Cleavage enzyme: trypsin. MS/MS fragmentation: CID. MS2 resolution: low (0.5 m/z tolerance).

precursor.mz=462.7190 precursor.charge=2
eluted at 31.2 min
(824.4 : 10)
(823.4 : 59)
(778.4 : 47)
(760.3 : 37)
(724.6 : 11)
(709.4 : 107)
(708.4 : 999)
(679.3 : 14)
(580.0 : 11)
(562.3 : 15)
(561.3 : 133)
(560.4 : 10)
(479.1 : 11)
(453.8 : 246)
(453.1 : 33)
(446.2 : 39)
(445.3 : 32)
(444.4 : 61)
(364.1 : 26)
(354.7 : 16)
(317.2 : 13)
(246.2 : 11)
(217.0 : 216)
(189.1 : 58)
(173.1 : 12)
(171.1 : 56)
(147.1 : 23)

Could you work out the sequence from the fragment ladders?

The precursor ion (m/z 462.7190, charge 2+) has a neutral mass of 923.423 Da.

y series, C-terminal end first, starting from the mass of water plus a proton (19.018):
y1 147.1: +128.1 = K/Q
y2 246.2: +99.1 = V
y3 317.2: +71.0 = A
y4 446.2: +129.0 = E
y5 561.3: +115.1 = D
y6 708.4: +147.1 = F
y7 823.4: +115.0 = D
Going from the last y ion to the whole peptide (MH+): 101.0 = T

b series (read from the N-terminus; start 1.007, a proton):
b2 217.0: +216.0 = a gap that fits C + L/I, or D + T, or E + S (order open)
b3 364.1: +147.1 = F
b(n) 679.3: +315.2 = a gap that fits E + W (order open)
b(n) 778.4: +99.1 = V
From the last b ion up to MH+ less water: 128.0 = K/Q

The peptide matched here is TDFDEAVK; its mass is calculated as 923.424 Da. Caveat: nothing in these steps tells K from Q.

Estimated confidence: almost certain, 99%
Peak annotations:
y6	708.4
p-H2O 2+	453.8
b2	217.0
y5	561.3
y6 13C	709.4
y7	823.4
a2	189.1
b7	778.4
y4	446.2
b7-H2O	760.3
b3	364.1
y1	147.1
y5 13C	562.3
b6	679.3
y3	317.2
y2	246.2
y7 13C	824.4